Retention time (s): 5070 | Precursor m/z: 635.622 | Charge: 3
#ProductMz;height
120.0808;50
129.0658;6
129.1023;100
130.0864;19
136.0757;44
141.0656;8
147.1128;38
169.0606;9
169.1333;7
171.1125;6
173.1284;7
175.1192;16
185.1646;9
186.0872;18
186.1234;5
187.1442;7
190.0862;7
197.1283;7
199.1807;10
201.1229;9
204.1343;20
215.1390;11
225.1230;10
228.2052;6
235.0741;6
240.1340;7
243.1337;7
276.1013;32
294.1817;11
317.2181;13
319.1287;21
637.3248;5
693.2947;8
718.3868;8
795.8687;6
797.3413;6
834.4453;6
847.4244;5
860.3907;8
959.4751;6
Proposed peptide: GQESAGIVTSDGSSVPTFK with a calcium ion in place of two protons (+37.947 Da); the site is not settled, 0.40
Peak annotations: y(1) 147.1128; y(2) 294.1817; y(16)++ 795.8687; y(17)++ 860.3907; b(2) 186.0872; y(1)-H2O 129.1023; y(1)-NH3 130.0864; b(2)-NH3 169.0606; imm(F) 120.0808

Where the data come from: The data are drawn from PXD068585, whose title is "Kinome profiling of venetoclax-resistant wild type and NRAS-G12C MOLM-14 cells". This sample is of Homo sapiens origin. Experimental condition: strain: MOLM-14; material: cells; genotype: NRAS G12C; extract: multiplexed kinase inhibitor bead enrichment. For digestion, trypsin was used. Acquisition: HCD on Q Exactive HF.